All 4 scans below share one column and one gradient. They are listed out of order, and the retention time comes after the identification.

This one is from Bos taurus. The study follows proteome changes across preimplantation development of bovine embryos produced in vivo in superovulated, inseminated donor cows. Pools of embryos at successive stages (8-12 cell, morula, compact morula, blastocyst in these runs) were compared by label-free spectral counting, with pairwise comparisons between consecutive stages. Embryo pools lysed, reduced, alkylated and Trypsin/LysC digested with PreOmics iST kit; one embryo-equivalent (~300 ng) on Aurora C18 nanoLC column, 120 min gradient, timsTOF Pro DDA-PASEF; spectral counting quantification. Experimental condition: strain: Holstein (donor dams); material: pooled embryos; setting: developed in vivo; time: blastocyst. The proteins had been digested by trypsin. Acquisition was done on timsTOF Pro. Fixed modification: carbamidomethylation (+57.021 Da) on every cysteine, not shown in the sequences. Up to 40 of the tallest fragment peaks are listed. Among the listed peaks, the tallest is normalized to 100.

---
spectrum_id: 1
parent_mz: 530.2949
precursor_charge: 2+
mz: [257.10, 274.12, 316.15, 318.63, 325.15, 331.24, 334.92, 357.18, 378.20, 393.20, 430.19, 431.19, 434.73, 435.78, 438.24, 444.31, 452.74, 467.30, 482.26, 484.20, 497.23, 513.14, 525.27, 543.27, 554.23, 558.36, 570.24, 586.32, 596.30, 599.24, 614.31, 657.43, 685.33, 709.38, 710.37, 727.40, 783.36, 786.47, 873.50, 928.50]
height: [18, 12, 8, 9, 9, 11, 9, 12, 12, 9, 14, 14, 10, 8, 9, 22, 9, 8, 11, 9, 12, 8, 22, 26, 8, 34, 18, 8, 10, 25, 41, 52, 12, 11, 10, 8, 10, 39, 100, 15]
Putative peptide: WSEVNIAIK
Probability correct: 99%
What each peak is: 873.50: y8 | 657.43: y6 | 786.47: y7 | 558.36: y5 | 599.24: b5-17 | 444.31: y4 | 430.19: internal SEVN | 274.12: b2 | 331.24: y3 | 783.36: b7-17 | 316.15: internal SEV
Recorded at 51.2 min

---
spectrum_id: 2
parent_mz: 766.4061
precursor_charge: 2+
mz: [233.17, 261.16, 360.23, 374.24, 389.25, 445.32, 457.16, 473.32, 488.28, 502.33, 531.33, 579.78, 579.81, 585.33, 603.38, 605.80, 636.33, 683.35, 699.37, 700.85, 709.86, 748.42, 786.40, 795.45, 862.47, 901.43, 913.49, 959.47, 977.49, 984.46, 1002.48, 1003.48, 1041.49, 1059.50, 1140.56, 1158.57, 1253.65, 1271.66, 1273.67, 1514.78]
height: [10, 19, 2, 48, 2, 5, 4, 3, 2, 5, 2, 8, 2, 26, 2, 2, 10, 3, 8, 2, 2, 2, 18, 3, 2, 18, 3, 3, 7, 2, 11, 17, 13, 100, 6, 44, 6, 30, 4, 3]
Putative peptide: LFLVGTDSNPLEAR
Probability correct: 99%
What each peak is: 1059.50: y10 | 374.24: b3 | 1158.57: y11 | 1271.66: y12 | 585.33: y5 | 261.16: b2 | 786.40: y7 | 901.43: y8 | 1041.49: y10-18 | 1002.48: y9 | 233.17: a2 | 636.33: y12(2+) | 699.37: y6 | 579.78: y11(2+) | 1140.56: y11-18 | 1253.65: y12-18 | 445.32: a4 | 473.32: b4 | 700.85: y13-18(2+) | 984.46: y9-18 | 709.86: y13(2+) | 360.23: internal FLV | 488.28: y4
Recorded at 73.5 min

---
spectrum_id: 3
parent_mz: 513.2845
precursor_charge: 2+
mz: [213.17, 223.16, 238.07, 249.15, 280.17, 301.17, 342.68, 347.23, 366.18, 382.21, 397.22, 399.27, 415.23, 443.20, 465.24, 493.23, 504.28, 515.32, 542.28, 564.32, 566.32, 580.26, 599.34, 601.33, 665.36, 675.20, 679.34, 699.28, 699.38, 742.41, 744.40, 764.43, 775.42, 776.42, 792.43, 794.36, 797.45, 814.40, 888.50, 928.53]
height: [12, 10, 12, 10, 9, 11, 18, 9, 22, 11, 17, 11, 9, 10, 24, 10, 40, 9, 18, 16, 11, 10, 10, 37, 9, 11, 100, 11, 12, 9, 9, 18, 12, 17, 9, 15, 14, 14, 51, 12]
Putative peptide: HLDVVDLSK
Probability correct: 99%
What each peak is: 679.34: b6 | 888.50: y8 | 504.28: precursor-18(2+) | 465.24: b4 | 366.18: b3 | 764.43: a7 | 564.32: b5 | 775.42: y7 | 223.16: a2 | 347.23: y3 | 792.43: b7
Recorded at 30.6 min

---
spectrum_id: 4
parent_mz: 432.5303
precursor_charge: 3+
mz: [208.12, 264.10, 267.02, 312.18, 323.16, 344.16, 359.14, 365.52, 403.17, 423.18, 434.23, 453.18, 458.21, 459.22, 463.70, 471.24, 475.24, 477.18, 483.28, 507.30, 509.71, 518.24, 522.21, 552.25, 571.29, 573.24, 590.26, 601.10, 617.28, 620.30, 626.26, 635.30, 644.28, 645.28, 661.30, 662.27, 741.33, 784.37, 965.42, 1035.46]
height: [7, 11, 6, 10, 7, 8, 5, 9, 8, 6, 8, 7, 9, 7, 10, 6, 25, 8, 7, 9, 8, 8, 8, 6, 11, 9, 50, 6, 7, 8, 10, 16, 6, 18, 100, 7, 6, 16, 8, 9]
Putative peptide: M[+15.9949]IM[+15.9949]NLADYHR
Probability correct: 99%
What each peak is: 661.30: y5 | 590.26: y4 | 475.24: y3 | 635.30: b5 | 571.29: b5-64 | 312.18: y2 | 1035.46: y8 | 458.21: b4-64 | 573.24: y4-17 | 518.24: y8(2+) | 509.71: y8-17(2+) | 522.21: b4 | 617.28: b5-18 | 644.28: y5-17
Recorded at 21.9 min